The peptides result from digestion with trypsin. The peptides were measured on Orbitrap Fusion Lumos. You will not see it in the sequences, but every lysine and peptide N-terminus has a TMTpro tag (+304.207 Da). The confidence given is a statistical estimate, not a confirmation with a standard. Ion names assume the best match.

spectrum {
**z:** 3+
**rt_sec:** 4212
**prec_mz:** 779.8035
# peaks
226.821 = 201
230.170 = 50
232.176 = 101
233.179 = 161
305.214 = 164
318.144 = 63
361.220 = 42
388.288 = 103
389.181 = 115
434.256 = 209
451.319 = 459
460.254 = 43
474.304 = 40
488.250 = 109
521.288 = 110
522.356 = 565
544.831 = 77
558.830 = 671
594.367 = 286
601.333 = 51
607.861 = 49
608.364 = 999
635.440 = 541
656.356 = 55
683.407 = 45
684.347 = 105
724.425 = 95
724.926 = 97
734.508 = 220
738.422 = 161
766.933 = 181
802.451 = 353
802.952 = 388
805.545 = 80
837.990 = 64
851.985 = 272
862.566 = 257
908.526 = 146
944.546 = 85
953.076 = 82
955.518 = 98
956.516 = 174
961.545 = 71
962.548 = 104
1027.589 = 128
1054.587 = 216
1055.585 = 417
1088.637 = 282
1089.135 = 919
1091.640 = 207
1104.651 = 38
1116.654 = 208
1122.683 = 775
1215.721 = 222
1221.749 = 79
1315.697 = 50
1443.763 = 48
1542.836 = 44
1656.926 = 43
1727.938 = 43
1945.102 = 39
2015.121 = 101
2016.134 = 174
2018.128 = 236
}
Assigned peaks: 451.319 (y1); 522.356 (y2); 635.440 (y3); 734.508 (y4); 805.545 (y5); 862.566 (y6); 1122.683 (y8); 1221.749 (y9); 434.256 (b1); 521.288 (b2); 684.347 (b3); 1116.654 (b4); 558.830 (b4(2+)); 1215.721 (b5); 608.364 (b5(2+)); 738.422 (b7(2+)); 766.933 (b8(2+)); 802.451 (b9(2+)); 851.985 (b10(2+)); 908.526 (b11(2+)); 656.356 (a3); 318.144 (int. PYG); 389.181 (int. PYGA); 488.250 (int. PYGAV); 601.333 (int. PYGAVL); 683.407 (int. SYK); 305.214 (cleaved tag); 802.952 (b9(2+) isotope)
Likeliest peptide: ESYKVPYGAVLAK
Reliability: 99%
Modified residues: only the fixed ones | Calculated monoisotopic mass: 2336.3926 Da | Backbone bonds with an ion: 11 of 12 | Order not fixed by the main ion series: P6-Y7